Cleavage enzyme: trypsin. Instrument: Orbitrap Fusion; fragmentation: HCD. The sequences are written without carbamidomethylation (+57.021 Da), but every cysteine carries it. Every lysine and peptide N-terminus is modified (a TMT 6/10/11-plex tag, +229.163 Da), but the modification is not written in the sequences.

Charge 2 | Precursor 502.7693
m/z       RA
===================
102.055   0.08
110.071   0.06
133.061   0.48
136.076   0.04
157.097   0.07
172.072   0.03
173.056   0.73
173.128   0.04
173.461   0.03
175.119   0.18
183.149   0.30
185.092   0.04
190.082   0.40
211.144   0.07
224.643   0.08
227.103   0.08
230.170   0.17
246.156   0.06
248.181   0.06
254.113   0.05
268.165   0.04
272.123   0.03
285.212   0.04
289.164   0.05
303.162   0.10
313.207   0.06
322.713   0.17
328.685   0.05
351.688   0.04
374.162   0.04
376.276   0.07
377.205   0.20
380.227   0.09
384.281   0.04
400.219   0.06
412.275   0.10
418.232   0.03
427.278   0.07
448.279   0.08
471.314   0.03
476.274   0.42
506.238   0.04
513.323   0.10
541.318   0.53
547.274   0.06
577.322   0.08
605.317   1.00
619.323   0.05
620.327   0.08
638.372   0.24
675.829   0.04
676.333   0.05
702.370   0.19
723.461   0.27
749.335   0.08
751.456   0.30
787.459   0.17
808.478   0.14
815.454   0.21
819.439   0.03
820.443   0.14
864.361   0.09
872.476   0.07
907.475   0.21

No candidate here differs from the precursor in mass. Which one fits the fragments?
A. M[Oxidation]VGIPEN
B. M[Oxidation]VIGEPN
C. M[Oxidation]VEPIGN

C, that is, M[Oxidation]VEPIGN. Match counts for b and y ions: 4 for A, 4 for B and 9 for C.

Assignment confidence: 0.99
Peak assignments: y1 at 133.06; y2 at 190.08; y4 at 400.22; b1 at 377.21; b2 at 476.27; b3 at 605.32; b4 at 702.37; b5 at 815.45; b6 at 872.48; y2-H2O at 172.07; y2-NH3 at 173.06; b2-CH4SO at 412.28; b3-CH4SO at 541.32; b4-CH4SO at 638.37; b5-CH4SO at 751.46; b6-CH4SO at 808.48; a2 at 448.28; a3 at 577.32; a5 at 787.46; int(PI-CO) at 183.15; int(PI) at 211.14; int(EP) at 227.10; int(PIG) at 268.17; immonium E at 102.06; cleaved tag at 230.17